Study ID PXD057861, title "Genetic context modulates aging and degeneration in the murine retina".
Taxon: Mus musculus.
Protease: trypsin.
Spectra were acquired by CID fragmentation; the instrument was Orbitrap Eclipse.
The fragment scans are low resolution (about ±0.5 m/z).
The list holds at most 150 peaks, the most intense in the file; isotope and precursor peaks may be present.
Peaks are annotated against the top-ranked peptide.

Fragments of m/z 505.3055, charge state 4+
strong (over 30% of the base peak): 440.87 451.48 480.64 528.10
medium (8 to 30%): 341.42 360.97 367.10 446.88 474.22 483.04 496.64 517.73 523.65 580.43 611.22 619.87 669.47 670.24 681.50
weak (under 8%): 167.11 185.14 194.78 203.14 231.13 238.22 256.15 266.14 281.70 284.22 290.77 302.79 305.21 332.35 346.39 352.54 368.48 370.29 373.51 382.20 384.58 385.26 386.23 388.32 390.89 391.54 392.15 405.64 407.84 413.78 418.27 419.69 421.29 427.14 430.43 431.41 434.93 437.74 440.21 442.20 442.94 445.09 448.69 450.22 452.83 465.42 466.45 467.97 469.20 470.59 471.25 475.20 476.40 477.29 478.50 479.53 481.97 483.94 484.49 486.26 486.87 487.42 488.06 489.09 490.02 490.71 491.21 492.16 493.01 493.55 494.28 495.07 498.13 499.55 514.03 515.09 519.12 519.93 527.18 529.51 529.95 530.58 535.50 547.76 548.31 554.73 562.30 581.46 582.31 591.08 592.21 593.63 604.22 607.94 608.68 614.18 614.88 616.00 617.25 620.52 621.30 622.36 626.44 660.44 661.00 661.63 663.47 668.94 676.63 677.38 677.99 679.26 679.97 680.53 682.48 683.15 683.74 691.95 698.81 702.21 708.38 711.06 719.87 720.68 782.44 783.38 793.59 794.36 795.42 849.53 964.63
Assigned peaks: y1+ +K[TMTpro] 451.48, y2+ +E 580.43, y3+ +T 681.50, y3++ 341.42, y6++ +PSV 483.04, b4++ 528.10, b6++ +PS 619.87, b7++ +V 669.47, y3-H2O+ 663.47, b6-H2O++ 611.22, y2+ iso1 581.46, y3+ iso1 682.48
First choice: [TMTpro]-TESK[TMTpro]PSVTEK[TMTpro], probability 95%
Modifications: a TMTpro tag on the N-terminus, a TMTpro tag on K4 and a TMTpro tag on K10
Elemental formula: C70[13C]21H155N15[15N]6O28
Calculated mass: 2017.1877 Da
Share of listed intensity explained: 38%
Cleavages seen: 5 of 9
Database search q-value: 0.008
Observed mass: 2017.193 Da
Residues whose order the peaks leave open: T1-K4, P5-S6